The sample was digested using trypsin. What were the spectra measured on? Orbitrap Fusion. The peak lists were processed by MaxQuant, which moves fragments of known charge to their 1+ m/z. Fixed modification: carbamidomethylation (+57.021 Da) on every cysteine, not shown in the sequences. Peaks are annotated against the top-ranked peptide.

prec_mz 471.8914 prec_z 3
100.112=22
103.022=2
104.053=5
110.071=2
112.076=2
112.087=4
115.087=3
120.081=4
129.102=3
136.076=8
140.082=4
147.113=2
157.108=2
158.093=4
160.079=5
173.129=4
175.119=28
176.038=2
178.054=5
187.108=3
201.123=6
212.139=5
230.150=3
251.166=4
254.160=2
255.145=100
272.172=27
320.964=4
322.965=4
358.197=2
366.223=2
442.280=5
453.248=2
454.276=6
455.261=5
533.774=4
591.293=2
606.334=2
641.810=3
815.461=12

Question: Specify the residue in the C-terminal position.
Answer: Arginine, R.

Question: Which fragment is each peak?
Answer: {"104.053": "imm(M)", "112.087": "imm(R-NH3)", "136.076": "imm(Y)", "157.108": "y1-H2O", "158.093": "y1-NH3", "175.119": "y1", "251.166": "y4^2", "533.774": "y8^2", "591.293": "y9^2", "641.810": "y10^2"}

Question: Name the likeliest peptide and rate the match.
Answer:
  MTDYTWDGIRR, 99%